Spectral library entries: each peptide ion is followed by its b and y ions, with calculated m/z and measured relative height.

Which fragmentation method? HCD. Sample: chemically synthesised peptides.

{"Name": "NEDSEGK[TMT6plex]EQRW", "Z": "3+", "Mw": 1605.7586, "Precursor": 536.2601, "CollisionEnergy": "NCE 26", "productMz": [682.344,624.830,516.793,581.314,244.093,746.865,618.299,489.257,359.120,361.198,488.282,701.842], "rel_int": [100,36,29,14,12,12,7,6,5,3,2,2], "assignment": ["y9++","y8++","y6++","y7++","b2","y10++","y4","y3","b3","y2","y5++","b10++"]}

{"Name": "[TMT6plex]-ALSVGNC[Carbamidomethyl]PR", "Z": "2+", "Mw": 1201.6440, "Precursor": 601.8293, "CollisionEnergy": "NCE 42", "productMz": [301.207,501.323,272.172,414.291,657.413,771.456,600.392,175.119,789.367,902.451,603.267,702.335,432.202,931.487,546.245], "rel_int": [100,86,61,59,53,47,38,37,35,35,24,19,14,9,6], "assignment": ["b1","b3","y2","b2","b5","b6","b4","y1","y7","y8","y5","y6","y3","b7","y4"]}

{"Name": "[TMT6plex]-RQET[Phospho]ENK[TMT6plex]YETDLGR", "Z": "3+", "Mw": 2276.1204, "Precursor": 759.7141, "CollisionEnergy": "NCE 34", "productMz": [727.378,345.224,175.119,386.271,561.299,643.372,662.857,909.445,966.959], "rel_int": [100,15,3,2,2,2,2,2,1], "assignment": ["y10++","y3","y1","b1","y5","b3","y9++","b10++","b11++"]}

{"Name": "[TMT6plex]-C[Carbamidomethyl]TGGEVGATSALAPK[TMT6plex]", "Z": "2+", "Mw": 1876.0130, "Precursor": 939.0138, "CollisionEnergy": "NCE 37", "productMz": [473.328,734.334,544.366,1220.578,1333.662,376.276,833.402,1404.699,390.201,961.461,890.424,1149.541,1062.509,491.249,605.291,548.270,657.450,728.487,815.519,916.567,1143.693,987.604], "rel_int": [100,30,21,18,17,16,16,15,14,14,12,9,8,6,6,5,5,4,4,4,3,2], "assignment": ["y2","b5","y3","b11","b12","y1","b6","b13","b1","b8","b7","b10","b9","b2","b4","b3","y4","y5","y6","y7","y10","y8"]}

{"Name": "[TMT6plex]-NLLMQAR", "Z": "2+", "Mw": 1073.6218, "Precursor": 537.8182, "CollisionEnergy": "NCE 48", "productMz": [457.297,344.213,570.381,175.119,701.422,246.156,505.255,618.339,374.215,731.423,829.480], "rel_int": [100,73,65,55,16,9,7,7,6,6,4], "assignment": ["b2","b1","b3","y1","b4","y2","y4","y5","y3","y6","b5"]}

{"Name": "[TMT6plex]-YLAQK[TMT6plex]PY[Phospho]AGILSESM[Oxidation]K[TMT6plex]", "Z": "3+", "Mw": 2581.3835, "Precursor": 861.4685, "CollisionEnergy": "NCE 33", "productMz": [531.839,822.452,878.994,393.234,577.355,939.502,376.276,506.318,705.413,826.418,987.031,610.343,765.910,701.880,1062.671,1520.727,737.399,523.311,739.386,1039.044,1095.586,1180.645,922.510,580.366], "rel_int": [100,33,23,21,16,16,15,15,15,15,13,12,12,11,11,7,6,5,5,5,5,5,4,3], "assignment": ["b5++","b10++","b11++","b1","b3","y6","y1","b2","b4","y5","b13++","y3","b9++","b7++","b5","y11","b8++","y2","y4","y14++","y15++","y9","b12++","b6++"]}

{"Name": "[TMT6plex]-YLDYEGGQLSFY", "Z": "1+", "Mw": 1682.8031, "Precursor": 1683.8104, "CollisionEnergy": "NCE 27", "productMz": [1268.636,1155.552,913.450,621.345,1355.668,1502.736,1027.493,784.408,970.472,506.318,393.234,1063.473,1291.584,900.410,1178.500], "rel_int": [100,96,82,79,69,50,28,27,26,17,12,4,3,1,1], "assignment": ["b9","b8","b5","b3","b10","b11","b7","b4","b6","b2","b1","y9","y11","y8","y10"]}